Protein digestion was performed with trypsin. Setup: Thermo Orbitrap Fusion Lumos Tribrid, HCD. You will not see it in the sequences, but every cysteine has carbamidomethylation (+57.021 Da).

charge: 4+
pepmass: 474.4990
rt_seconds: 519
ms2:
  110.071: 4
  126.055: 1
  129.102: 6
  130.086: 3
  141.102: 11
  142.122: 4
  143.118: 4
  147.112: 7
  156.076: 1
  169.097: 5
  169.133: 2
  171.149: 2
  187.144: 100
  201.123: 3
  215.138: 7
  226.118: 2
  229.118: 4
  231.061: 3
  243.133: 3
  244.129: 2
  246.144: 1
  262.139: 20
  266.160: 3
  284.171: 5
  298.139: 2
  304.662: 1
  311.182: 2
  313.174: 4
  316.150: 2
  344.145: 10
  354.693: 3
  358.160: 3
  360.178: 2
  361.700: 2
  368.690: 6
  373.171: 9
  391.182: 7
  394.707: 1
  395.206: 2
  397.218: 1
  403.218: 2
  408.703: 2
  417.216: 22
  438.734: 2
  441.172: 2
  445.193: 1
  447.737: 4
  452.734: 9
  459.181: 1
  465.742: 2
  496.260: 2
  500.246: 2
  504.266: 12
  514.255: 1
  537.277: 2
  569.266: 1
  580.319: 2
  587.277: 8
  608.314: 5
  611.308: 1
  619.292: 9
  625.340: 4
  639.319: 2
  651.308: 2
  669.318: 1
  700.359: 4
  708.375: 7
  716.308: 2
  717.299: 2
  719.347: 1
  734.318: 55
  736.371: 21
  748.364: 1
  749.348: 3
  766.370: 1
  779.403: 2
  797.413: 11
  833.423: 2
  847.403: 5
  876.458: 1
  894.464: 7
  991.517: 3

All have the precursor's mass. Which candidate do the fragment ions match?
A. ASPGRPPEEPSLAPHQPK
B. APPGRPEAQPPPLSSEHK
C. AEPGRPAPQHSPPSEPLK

Candidate B. Matches (b and y ions) = 1 for A, 12 for B and 7 for C.

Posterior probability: 0.95
Identified fragments: imm(H) = 110.07, y1-H2O+ = 129.10, y1-NH3+ = 130.09, a2+ = 141.10, y1+ = 147.11, b2+ = 169.10, y2-H2O+ = 266.16, y2+ = 284.17, y3-H2O+ = 395.21, y8-H2O++ = 438.73, y8++ = 447.74, b9++ = 452.73, y9++ = 496.26, y4+ = 500.25, y5-H2O+ = 569.27, y5+ = 587.28, y6+ = 700.36, y7-H2O+ = 779.40, y7+ = 797.41, y8-H2O+ = 876.46, y8+ = 894.46, y9+ = 991.52